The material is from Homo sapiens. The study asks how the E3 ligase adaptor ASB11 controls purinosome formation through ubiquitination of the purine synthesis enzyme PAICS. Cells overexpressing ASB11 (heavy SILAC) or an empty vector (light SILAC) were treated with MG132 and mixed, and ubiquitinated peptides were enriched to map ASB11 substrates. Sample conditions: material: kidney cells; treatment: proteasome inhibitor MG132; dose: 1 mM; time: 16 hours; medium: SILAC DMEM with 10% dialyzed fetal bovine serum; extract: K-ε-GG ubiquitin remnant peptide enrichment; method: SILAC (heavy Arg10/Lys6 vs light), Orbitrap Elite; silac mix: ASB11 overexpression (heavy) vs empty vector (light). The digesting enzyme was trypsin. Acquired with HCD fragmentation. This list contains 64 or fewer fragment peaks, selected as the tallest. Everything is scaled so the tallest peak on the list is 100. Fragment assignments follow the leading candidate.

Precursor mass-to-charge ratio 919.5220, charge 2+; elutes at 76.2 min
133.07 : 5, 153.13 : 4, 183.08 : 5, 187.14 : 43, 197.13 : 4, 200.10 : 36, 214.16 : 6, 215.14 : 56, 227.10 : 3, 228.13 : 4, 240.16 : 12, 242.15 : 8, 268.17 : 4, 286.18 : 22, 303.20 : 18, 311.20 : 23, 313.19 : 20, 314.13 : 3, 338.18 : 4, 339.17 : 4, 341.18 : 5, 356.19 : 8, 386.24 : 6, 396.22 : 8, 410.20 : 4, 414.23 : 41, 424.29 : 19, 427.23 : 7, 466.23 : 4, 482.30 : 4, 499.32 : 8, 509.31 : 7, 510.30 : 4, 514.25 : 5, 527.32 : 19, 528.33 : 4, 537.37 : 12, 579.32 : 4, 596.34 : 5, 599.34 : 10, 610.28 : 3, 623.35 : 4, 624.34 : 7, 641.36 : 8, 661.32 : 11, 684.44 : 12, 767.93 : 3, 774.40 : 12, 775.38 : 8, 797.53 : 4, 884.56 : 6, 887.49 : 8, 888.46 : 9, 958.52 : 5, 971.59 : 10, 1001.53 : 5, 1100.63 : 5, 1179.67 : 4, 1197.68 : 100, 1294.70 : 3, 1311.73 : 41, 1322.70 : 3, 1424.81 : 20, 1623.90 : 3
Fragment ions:
153.13  y1
240.16  y2
311.20  y3
424.29  y4
537.37  y5
684.44  y6
797.53  y7
884.56  y8
971.59  y9
1100.63  y10
1197.68  y11
599.34  y11^2
1311.73  y12
1424.81  y13
1623.90  y15
215.14  b2
286.18  b3
414.23  b4
527.32  b5
641.36  b6
1179.67  y11-H2O
1294.70  y12-NH3
767.93  y14-H2O^2
197.13  b2-H2O
268.17  b3-H2O
396.22  b4-H2O
509.31  b5-H2O
623.35  b6-H2O
624.34  b6-NH3
187.14  a2
386.24  a4
499.32  a5
200.10  int AQ
214.16  int QL-CO
227.10  int PE
228.13  int LN
242.15  int QL
313.19  int LAQ
314.13  int PES
356.19  int QLN
427.23  int AQLN
514.25  int PESSL
661.32  int PESSLF
510.30  b5-H2O iso1
Leading candidate: TLAQLNPESSLFIIASK(+6) - 99%
Chemical formula: C77[13C]6H138N20O26; Backbone bonds with an ion: 15 of 16; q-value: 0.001; Source protein: Glucose-6-phosphate isomerase (GPI, P06744); Protein's organism: Homo sapiens; Observed mass: 1837.029 Da; Order not shown by the fragments: T1-L2